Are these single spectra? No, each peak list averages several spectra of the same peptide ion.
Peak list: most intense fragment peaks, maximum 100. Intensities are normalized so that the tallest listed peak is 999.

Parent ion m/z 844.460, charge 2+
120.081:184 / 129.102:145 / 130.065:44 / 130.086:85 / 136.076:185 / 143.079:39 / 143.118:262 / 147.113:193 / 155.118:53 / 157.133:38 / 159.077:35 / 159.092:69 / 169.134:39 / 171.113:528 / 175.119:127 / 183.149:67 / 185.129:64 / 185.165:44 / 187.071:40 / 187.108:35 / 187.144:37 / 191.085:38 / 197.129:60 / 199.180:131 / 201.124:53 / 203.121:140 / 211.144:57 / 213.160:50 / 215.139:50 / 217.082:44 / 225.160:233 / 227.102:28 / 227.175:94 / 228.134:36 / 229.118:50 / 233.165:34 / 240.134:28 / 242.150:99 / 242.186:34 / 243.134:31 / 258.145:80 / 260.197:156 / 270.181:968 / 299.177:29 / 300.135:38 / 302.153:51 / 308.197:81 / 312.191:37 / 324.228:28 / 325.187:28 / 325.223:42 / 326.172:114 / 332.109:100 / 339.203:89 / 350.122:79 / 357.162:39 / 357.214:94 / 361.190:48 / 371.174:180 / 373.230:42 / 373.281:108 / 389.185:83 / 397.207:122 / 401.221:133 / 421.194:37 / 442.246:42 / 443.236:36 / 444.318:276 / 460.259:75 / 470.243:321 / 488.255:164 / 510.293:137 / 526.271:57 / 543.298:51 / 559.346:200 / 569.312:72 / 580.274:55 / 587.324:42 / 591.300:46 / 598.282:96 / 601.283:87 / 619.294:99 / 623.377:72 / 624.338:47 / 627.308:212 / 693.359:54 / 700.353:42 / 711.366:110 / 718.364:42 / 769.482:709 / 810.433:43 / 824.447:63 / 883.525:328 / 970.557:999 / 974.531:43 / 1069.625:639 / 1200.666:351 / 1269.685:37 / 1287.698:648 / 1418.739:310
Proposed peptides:
  GLVMSMVSNPIDALLK: 0.99
Calculated mass: 1686.9048 Da; Share of listed intensity explained: 73%; Protein's organism: Escherichia coli; Order not shown by the fragments: G1-L2, P10-I11
Interpreted peaks: y1-H2O at 129.102, y1-NH3 at 130.086, a2 at 143.118, y1 at 147.113, int AL-CO at 157.133, int DA-CO at 159.077, b2 at 171.113, int PI-CO at 183.149, int AL at 185.129, int LV-CO at 185.165, int DA at 187.071, int VS at 187.108, int LL-CO at 199.180, int ID-CO at 201.124, int PI at 211.144, int LV at 213.160, int LL at 227.175, int ID at 229.118, a3 at 242.186, y2 at 260.197, b3 at 270.181, int NPI at 325.187, int PID at 326.172, int MSM-H2O at 332.109, int MSM at 350.122, a4 at 373.230, y3 at 373.281, int PIDA at 397.207, b4 at 401.221, y4 at 444.318, a5 at 460.259, b5-H2O at 470.243, b5 at 488.255, int PIDAL at 510.293, y5 at 559.346, a6 at 591.300, b6-H2O at 601.283, b6 at 619.294, int PIDALL at 623.377, b7-H2O at 700.353, b7 at 718.364, y7 at 769.482, y8 at 883.525, y9 at 970.557, y10 at 1069.625, y11 at 1200.666, y12-H2O at 1269.685, y12 at 1287.698, y13 at 1418.739

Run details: Species sampled: Escherichia coli. Fragmentation method: HCD.